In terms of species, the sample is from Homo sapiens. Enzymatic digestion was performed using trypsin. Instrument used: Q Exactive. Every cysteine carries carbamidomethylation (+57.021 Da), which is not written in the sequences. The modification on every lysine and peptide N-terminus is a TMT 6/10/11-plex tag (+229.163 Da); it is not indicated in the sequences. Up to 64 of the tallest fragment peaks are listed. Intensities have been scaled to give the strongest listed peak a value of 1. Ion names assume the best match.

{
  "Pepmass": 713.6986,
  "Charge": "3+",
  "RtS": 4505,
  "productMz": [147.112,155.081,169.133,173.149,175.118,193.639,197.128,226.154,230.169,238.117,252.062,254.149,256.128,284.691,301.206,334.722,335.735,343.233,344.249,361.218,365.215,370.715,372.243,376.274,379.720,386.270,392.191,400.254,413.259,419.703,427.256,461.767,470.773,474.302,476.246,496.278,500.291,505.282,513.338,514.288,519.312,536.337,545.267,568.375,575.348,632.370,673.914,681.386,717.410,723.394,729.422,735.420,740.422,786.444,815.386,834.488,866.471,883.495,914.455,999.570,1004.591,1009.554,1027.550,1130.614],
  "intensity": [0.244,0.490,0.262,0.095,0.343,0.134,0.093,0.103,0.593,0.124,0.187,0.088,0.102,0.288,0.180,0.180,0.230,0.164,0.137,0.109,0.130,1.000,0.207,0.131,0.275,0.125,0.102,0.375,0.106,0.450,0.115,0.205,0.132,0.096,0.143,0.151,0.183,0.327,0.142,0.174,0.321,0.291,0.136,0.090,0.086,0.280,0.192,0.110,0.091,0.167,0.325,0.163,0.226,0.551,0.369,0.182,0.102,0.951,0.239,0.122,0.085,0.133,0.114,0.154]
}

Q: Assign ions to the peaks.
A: 175.12 = y(1) +R, 361.22 = y(3) +SV, 474.30 = y(4) +L, 575.35 = y(5) +T, 632.37 = y(6) +G, 729.42 = y(7) +P, 365.22 = y(7) 2+, 786.44 = y(8) +G, 883.50 = y(9) +P, 386.27 = b(1) +R, 193.64 = b(1) 2+, 419.70 = b(5) 2+, 476.25 = b(6) 2+ +L, 866.47 = y(9)-NH3, 568.38 = b(3)-H3PO4, 284.69 = b(3)-H3PO4 2+, 740.42 = b(5)-H3PO4, 370.72 = b(5)-H3PO4 2+, 427.26 = b(6)-H3PO4 2+, 470.77 = b(7)-H3PO4 2+, 514.29 = b(8)-H3PO4 2+, 155.08 = int(PG), 238.12 = int(PGT-H2O), 256.13 = int(PGT), 230.17 = cleaved tag

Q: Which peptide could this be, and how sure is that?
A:
- RLS(+79.97)GDLSSMPGPGTLSVR - 99%

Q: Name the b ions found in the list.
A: b1, b5 and b6.

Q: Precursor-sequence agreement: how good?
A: From the calculated m/z, 713.6992, an error of -0.9 ppm follows.

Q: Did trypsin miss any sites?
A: Uncut after R1; total 1.